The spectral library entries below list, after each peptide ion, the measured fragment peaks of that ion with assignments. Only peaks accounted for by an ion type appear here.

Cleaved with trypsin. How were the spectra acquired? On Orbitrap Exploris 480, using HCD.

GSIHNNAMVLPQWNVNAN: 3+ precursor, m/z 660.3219
110.071: 13% <immonium H>, 133.060: 100% <y1>, 159.091: 20% <immonium W>, 186.087: 17% <y2-18>, 186.123: 6% <NV-28 internal>, 187.071: 23% <y2-17>, 198.123: 8% <PQ-28 internal>, 204.097: 32% <y2>, 214.118: 9% <NV internal>, 226.118: 59% <PQ internal>,
300.130: 5% <y3-18>, 301.112: 5% <y3-17>, 301.131: 11% <WN internal>, 318.140: 8% <y3>, 339.152: 7% <b7-17^2>, 347.666: 14% <b7^2>, 395.201: 9% <b4>, 404.673: 9% <b8-17^2>, 412.197: 18% <PQW internal>, 413.185: 8% <b8^2>,
454.206: 6% <b9-17^2>, 462.721: 6% <b9^2>, 509.246: 7% <b5>, 526.239: 50% <PQWN internal>, 623.289: 12% <b6>, 625.308: 40% <PQWNV internal>, 666.330: 7% <a7>, 677.299: 13% <b7-17>, 694.325: 61% <b7>, 700.302: 6% <y6-17>,
739.349: 12% <PQWNVN internal>, 797.370: 8% <a8>, 808.339: 14% <b8-17>, 825.365: 80% <b8>, 896.436: 12% <a9>, 906.416: 8% <b9-18>, 907.406: 17% <b9-17>, 924.433: 95% <b9>, 942.442: 14% <y8>, 1009.520: 6% <a10>,
1020.493: 10% <b10-17>, 1037.517: 50% <b10>, 1262.625: 8% <b12>
Match probability: 99%

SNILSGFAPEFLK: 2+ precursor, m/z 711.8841
120.081: 3% <immonium F>, 129.102: 2% <y1-18>, 147.113: 4% <y1>, 174.087: 4% <a2>, 185.055: 6% <b2-17>, 199.180: 4% <IL-28 internal>, 200.139: 2% <NI-28 internal>, 201.123: 2% <LS internal>, 202.082: 100% <b2>, 227.102: 4% <PE internal>,
227.175: 2% <IL internal>, 228.134: 1% <NI internal>, 260.196: 3% <y2>, 287.171: 8% <a3>, 292.129: 2% <SGF internal>, 297.155: 1% <b3-18>, 298.139: 3% <b3-17>, 315.166: 39% <b3>, 363.165: 3% <SGFA internal>, 374.170: 10% <PEF internal>,
400.254: 1% <a4>, 407.264: 8% <y3>, 411.223: 1% <b4-17>, 428.249: 3% <b4>, 445.208: 2% <FAPE internal>, 487.253: 4% <PEFL internal>, 515.282: 1% <b5>, 615.351: 1% <y5-18>, 633.359: 39% <y5>, 704.396: 12% <y6>,
851.466: 7% <y7>, 908.485: 24% <y8>, 977.510: 2% <y9-18>, 995.517: 54% <y9>, 1090.589: 3% <y10-18>, 1108.601: 30% <y10>, 1221.687: 3% <y11>
Match probability: 99%

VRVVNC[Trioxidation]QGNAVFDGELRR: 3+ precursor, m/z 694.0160
120.081: 5% <b2-17^2>, 175.119: 15% <y1>, 222.656: 8% <y3^2>, 239.150: 21% <b2-17>, 243.109: 4% <GNA internal>, 256.176: 25% <b2>, 315.687: 42% <y5^2>, 327.250: 10% <a3>, 355.244: 19% <b3>, 373.201: 11% <y6^2>,
426.318: 10% <a4>, 444.304: 5% <y3>, 446.735: 30% <y7^2>, 454.313: 34% <b4>, 496.269: 20% <y8^2>, 531.788: 18% <y9^2>, 568.356: 22% <b5>, 588.809: 10% <y10^2>, 608.311: 3% <y11-18^2>, 608.809: 6% <y11-17^2>,
617.320: 100% <y11^2>, 630.368: 16% <y5>, 672.345: 7% <y12-18^2>, 672.838: 25% <y12-17^2>, 681.349: 49% <y12^2>, 745.392: 7% <y6>, 756.846: 4% <y13^2>, 830.384: 3% <b7-17>, 847.409: 4% <b7>, 874.451: 3% <y7-18>,
875.438: 6% <y7-17>, 892.461: 9% <y7>
Match probability: 90%

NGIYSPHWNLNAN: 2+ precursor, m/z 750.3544
133.060: 39% <y1>, 136.075: 28% <immonium Y>, 144.076: 19% <a2>, 172.071: 100% <b2>, 186.087: 12% <y2-18>, 187.071: 18% <y2-17>, 204.097: 21% <y2>, 228.135: 4% <NL internal>, 235.119: 10% <PH internal>, 251.102: 4% <YS internal>,
257.161: 12% <a3>, 267.145: 8% <b3-18>, 268.129: 12% <b3-17>, 285.155: 87% <b3>, 318.141: 4% <y3>, 324.145: 4% <HW internal>, 421.198: 3% <PHW internal>, 485.214: 7% <YSPH internal>, 526.241: 4% <b9-18^2>, 535.241: 7% <PHWN internal>,
648.326: 9% <PHWNL internal>, 762.367: 10% <PHWNLN internal>, 769.362: 5% <b7>, 851.376: 7% <y7-17>, 868.407: 9% <y7>, 948.431: 12% <y8-17>, 955.435: 6% <b8>, 965.457: 17% <y8>, 1035.462: 9% <y9-17>, 1052.479: 12% <y9>,
1069.481: 9% <b9>, 1165.539: 5% <b10-17>, 1182.569: 14% <b10>, 1198.523: 18% <y10-17>, 1215.550: 22% <y10>, 1279.587: 3% <b11-17>, 1296.611: 7% <b11>
Match probability: 99%